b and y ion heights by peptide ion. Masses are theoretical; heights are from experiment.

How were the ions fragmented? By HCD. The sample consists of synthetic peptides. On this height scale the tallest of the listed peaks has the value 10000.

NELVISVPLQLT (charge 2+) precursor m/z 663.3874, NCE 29
120.066 <900> y1
233.150 <2500> y2
244.093 <4500> b2
357.177 <8799> b3
361.208 <1100> y3
456.245 <6499> b4
474.292 <100> y4
569.329 <1500> b5
571.345 <10000> y5
656.361 <800> b6
670.413 <900> y6
755.430 <700> b7
757.445 <300> y7
870.529 <300> y8
1093.625 <200> b10

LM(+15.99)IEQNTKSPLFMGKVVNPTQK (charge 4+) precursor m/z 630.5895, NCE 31
147.113 <2659> y1
261.127 <6201> b2
275.171 <1266> y2
374.211 <759> b3
376.219 <253> y3
457.277 <759> y8++
473.272 <2913> y4
485.788 <1013> y9++
486.943 <633> y13+++
503.253 <633> b4
531.268 <506> b9++
551.308 <1140> y10++
558.652 <253> y15+++
579.795 <506> b10++
587.315 <2659> y5
611.992 <633> b16+++
624.842 <1393> y11++
630.349 <10000> y17+++
636.337 <380> b11++
673.035 <1266> y18+++
681.384 <633> y12++
686.383 <3796> y6
709.871 <253> b12++
716.049 <2786> y19+++
729.911 <2152> y13++
745.355 <253> b6
753.744 <8228> y20+++
773.427 <2913> y14++
785.452 <3923> y7
802.755 <2659> y21+++
837.474 <1266> y15++
846.403 <380> b7
887.998 <506> y16++
913.547 <506> y8
917.484 <380> b16++
945.019 <759> y17++
970.568 <2025> y9
1073.570 <506> y19++
1101.609 <759> y10
1248.677 <380> y11

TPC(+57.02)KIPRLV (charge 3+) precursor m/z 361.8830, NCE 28
118.086 <200> y1
199.108 <300> b2
242.666 <800> y4++
244.120 <100> b4++
359.138 <200> b3
363.255 <100> y6++
387.271 <400> y3
443.271 <1899> y7++
484.324 <10000> y4
487.233 <700> b4
491.797 <3000> y8++
597.408 <1700> y5
725.503 <2000> y6
885.534 <1100> y7

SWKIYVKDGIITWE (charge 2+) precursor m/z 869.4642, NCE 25
148.060 <5713> y1
274.119 <5713> b2
334.140 <10000> y2
402.214 <2856> b3
435.187 <7144> y3
515.298 <10000> b4
548.271 <1428> y4
678.361 <5713> b5
702.898 <4285> b12++
732.909 <7144> y12++
777.429 <7144> b6
795.938 <7144> b13++
961.499 <4285> y8
1020.551 <1428> b8
1060.567 <4285> y9
1190.657 <4285> b10
1223.631 <10000> y10
1303.741 <7144> b11
1336.715 <5713> y11
1404.789 <5713> b12

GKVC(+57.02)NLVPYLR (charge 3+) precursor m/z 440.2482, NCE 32
175.119 <1300> y1
186.124 <200> b2
274.663 <1200> y4++
280.136 <100> b5++
288.203 <300> y2
336.679 <200> b6++
445.223 <200> b4
451.266 <800> y3
548.319 <10000> y4
559.266 <1300> b5
647.388 <200> y5
672.350 <1600> b6
771.418 <100> b7

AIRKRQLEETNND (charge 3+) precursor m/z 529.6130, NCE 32
134.045 <1300> y1
248.088 <1100> y2
341.230 <100> b3
377.246 <200> b6++
433.788 <800> b7++
498.309 <2300> b8++
562.830 <5098> b9++
613.354 <2400> b10++
670.376 <10000> b11++
727.397 <3101> b12++

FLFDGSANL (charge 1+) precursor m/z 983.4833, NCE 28
246.145 <3301> y2
261.160 <10000> b2
317.182 <1200> y3
404.214 <500> y4
408.228 <1899> b3
461.235 <1801> y5
523.255 <4399> b4
576.262 <3201> y6
580.277 <2200> b5
667.309 <3201> b6
723.331 <5801> y7
738.346 <4199> b7
836.415 <500> y8
852.389 <2700> b8

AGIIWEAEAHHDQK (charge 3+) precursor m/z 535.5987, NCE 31
129.066 <400> b2
147.113 <500> y1
242.150 <4399> b3
275.171 <1899> y2
355.234 <400> b4
368.180 <200> y6++
390.198 <600> y3
432.702 <100> y7++
468.220 <1500> y8++
527.257 <1500> y4
532.741 <2600> y9++
541.313 <200> b5
625.781 <10000> y10++
664.316 <1100> y5
682.323 <5200> y11++
735.353 <1300> y6
738.865 <400> y12++
767.376 <900> y13++
864.396 <900> y7
935.433 <2700> y8
1064.476 <2000> y9
1250.555 <400> y10

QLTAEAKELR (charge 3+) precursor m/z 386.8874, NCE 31
175.119 <10000> y1
242.150 <400> b2
273.174 <1600> y4++
288.203 <7300> y2
308.692 <6499> y5++
373.214 <2200> y6++
408.732 <7598> y7++
414.235 <1500> b4
417.246 <9800> y3
459.256 <8901> y8++
515.798 <700> y9++
545.341 <4900> y4
616.378 <6299> y5
745.420 <4099> y6
816.457 <1000> y7